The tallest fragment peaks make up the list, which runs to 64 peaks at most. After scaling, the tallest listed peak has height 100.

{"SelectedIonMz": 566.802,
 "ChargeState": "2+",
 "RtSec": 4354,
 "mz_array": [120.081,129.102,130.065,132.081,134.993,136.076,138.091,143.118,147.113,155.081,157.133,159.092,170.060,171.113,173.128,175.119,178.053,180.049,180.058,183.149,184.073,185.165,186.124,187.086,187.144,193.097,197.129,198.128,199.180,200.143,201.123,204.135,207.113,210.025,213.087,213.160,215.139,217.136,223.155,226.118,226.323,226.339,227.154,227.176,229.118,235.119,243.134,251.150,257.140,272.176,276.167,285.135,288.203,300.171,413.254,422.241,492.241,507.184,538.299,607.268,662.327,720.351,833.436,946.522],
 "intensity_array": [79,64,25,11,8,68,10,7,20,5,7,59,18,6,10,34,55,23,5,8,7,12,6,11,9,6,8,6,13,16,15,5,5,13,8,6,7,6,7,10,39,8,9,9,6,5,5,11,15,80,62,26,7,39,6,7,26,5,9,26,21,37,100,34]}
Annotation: 159.092 -> imm(W) | 175.119 -> y1 | 272.176 -> a2 | 276.167 -> y2 | 300.171 -> b2 | 413.254 -> b3 | 492.241 -> y4 | 607.268 -> y5 | 720.351 -> y6 | 833.436 -> y7 | 946.522 -> y8
Plausible peptides:
  WLLLDTDTR (99%)
Mods: none; Molecular formula: C51H81N13O16; Monoisotopic mass: 1131.5924 Da; Backbone bonds with an ion: 7 of 8; Taxon: Rattus norvegicus; Measured neutral mass: 1131.589 Da; Order not fixed by the main ion series: T6-D7

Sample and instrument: Taxonomy: Rattus norvegicus. Sample conditions: strain: Brown Norway; material: visual cortex; treatment: orchiectomy. Digestion: trypsin. The measurements were made on Orbitrap Exploris 480.